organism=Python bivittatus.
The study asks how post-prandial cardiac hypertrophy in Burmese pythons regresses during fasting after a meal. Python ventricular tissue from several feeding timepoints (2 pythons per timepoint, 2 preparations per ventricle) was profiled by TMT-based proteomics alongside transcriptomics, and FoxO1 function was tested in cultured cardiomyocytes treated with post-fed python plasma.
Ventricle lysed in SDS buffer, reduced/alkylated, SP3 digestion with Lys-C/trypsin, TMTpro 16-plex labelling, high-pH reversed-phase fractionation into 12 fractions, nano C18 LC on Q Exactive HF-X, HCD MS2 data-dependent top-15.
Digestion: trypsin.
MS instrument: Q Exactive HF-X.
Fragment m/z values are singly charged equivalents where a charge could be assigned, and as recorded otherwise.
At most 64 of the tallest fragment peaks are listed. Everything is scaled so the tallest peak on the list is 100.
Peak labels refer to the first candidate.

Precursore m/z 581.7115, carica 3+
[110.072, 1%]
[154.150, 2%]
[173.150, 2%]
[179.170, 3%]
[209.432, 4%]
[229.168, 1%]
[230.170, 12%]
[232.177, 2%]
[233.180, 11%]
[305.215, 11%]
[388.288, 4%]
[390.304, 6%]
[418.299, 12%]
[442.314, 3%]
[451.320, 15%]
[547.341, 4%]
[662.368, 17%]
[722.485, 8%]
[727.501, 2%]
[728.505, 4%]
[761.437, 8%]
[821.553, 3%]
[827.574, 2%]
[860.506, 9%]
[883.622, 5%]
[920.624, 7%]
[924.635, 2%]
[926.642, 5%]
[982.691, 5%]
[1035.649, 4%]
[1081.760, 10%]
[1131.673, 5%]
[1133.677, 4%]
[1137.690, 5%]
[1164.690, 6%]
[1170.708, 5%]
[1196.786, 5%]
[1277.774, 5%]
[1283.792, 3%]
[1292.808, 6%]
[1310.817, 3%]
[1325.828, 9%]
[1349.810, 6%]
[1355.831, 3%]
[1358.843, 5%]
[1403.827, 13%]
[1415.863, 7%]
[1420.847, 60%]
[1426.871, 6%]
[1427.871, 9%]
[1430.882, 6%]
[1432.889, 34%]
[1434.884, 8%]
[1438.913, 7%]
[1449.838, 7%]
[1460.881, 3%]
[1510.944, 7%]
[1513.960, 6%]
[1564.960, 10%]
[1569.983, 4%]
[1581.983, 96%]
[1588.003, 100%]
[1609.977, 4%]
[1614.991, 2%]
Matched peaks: y1 at 451.320, y2 at 883.622, y2^2 at 442.314, y3 at 982.691, y4 at 1081.760, y5 at 1196.786, y6 at 1325.828, b1 at 418.299, b2 at 547.341, b3 at 662.368, b4 at 761.437, b5 at 860.506, b6 at 1292.808, a1 at 390.304, intact tag at 305.215
What it could be:
1. [+304.2071]-IEDVVK[+304.2071]K[+304.2071]	very strong
Mods: a TMTpro tag on the N-terminus, a TMTpro tag on K6 and a TMTpro tag on K7
Formula: C61[13C]21H142N12[15N]6O21
Monoisotopic mass: 1742.1124 Da
Precursor error: +0.2 ppm
Matched intensity: 20%
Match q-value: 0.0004